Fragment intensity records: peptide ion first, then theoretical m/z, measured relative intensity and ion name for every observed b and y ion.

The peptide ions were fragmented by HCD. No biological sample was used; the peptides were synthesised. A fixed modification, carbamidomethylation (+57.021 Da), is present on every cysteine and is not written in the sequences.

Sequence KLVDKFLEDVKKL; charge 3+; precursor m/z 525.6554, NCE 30
132.10 25 y1
242.19 12 b2
244.18 6 y4++
260.20 56 y2
301.70 3 y5++
341.25 9 b3
366.22 9 y6++
388.29 16 y3
456.28 12 b4
487.29 6 b8++
487.36 19 y4
496.29 9 y8++
544.80 25 b9++
560.34 19 y9++
584.38 19 b5
594.34 3 b10++
617.86 25 y10++
658.38 34 b11++
667.39 100 y11++
722.43 6 b12++
723.93 84 y12++
731.45 66 b6
844.51 38 y7
991.58 9 y8
1088.60 3 b9
1187.67 9 b10

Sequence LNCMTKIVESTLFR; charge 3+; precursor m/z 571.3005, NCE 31
175.12 14 y1
228.13 38 b2
322.19 16 y2
374.68 3 b6++
388.16 9 b3
435.27 16 y3
536.32 17 y4
545.28 2 b9++
546.82 10 y9++
597.35 16 y10++
620.25 4 b5
623.35 65 y5
662.87 20 y11++
742.88 100 y12++
748.35 16 b6
752.39 86 y6
799.91 77 y13++
851.46 52 y7
861.43 20 b7
960.50 3 b8
964.55 33 y8
1092.64 9 y9
1193.69 9 y10

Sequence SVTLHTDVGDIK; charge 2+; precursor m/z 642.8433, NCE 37
147.11 92 y1
187.11 64 b2
260.20 100 y2
288.16 52 b3
375.22 5 y3
432.25 13 y4
442.73 21 y8++
531.31 29 y5
538.30 19 b5
549.79 4 y10++
639.35 12 b6
646.34 19 y6
747.39 37 y7
754.37 19 b7
853.44 6 b8
884.45 36 y8
910.46 4 b9
997.53 9 y9
1025.49 20 b10
1098.58 10 y10

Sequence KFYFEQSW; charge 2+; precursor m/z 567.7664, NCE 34
205.10 100 y1
276.17 8 b2
292.13 75 y2
358.18 2 b5++
420.19 4 y3
422.21 4 b6++
439.23 23 b3
586.30 22 b4
715.34 21 b5
843.40 16 b6
930.44 13 b7

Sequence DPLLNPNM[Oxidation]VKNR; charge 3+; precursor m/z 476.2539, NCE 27
175.12 4 y1
213.09 23 b2
289.16 4 y2
326.17 36 b3
332.18 1 y5++
389.21 6 y6++
417.26 4 y3
437.73 100 y7++
439.26 10 b4
494.75 84 y8++
516.33 5 y4
551.30 65 y9++
553.30 4 b5
607.84 35 y10++
656.36 1 y11++
663.36 3 y5
777.40 2 y6
874.46 11 y7
988.50 2 y8

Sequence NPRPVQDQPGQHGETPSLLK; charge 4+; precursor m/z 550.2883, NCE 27
147.11 4 y1
260.20 2 y2
282.67 2 b5++
346.70 6 b6++
368.20 5 b3
404.21 7 b7++
421.89 10 y12+++
468.24 5 b8++
491.27 3 y9++
557.37 2 y5
564.33 10 b5
583.81 6 y11++
610.98 1 y17+++
632.34 100 y12++
658.41 1 y6
663.02 2 y18+++
692.38 5 b6
695.37 13 y19+++
696.37 5 y13++
753.88 16 y14++
787.46 1 y7
807.41 7 b7
817.91 2 y15++
844.48 3 y8
935.47 3 b8
981.54 3 y9

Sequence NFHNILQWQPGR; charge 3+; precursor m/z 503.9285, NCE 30
165.10 7 y3++
175.12 15 y1
232.14 4 y2
329.19 100 y3
399.18 11 b3
457.25 28 y4
513.22 30 b4
626.30 62 b5
643.33 69 y5
739.39 26 b6
771.39 29 y6
867.45 23 b7
1053.53 3 b8

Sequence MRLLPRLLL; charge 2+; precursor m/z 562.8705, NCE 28
132.10 30 y1
245.19 30 y2
288.15 40 b2
384.24 34 b6++
440.78 14 b7++
497.32 59 b8++
514.32 25 b4
611.42 52 y5
724.51 36 y6
837.59 100 y7